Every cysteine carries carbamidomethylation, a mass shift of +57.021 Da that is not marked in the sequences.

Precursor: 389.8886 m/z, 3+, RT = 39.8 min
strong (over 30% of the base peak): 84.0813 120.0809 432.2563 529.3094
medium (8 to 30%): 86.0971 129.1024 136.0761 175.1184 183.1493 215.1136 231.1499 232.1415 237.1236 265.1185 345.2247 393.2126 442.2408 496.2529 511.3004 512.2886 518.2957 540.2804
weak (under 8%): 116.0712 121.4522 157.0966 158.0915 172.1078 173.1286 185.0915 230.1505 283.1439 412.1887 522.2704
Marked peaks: {"84.0813": "imm K-NH3", "86.0971": "imm L/I", "120.0809": "imm F", "136.0761": "imm Y", "157.0966": "internal PS-CO", "158.0915": "y1-NH3", "175.1184": "y1", "185.0915": "internal PS", "215.1136": "y2-NH3", "230.1505": "b2", "232.1415": "y2", "237.1236": "internal TY-CO", "265.1185": "internal TY", "345.2247": "y3", "393.2126": "b3", "412.1887": "internal TYF", "432.2563": "y4", "511.3004": "y5-H2O", "512.2886": "y5-NH3", "522.2704": "b4-H2O", "529.3094": "y5", "540.2804": "b4"}
Top candidate: KTYFVPSLGR [99%]
Modifications: none; Chemical formula: C55H86N14O14; Calculated monoisotopic mass: 1166.6448 Da; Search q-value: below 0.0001; Neutral mass: 1166.644 Da

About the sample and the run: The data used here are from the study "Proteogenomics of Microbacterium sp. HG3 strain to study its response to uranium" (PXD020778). Taxonomy: Microbacterium sp. Sample conditions: strain: HG3. enzyme=trypsin. The experiment used Q Exactive HF as its mass spectrometer.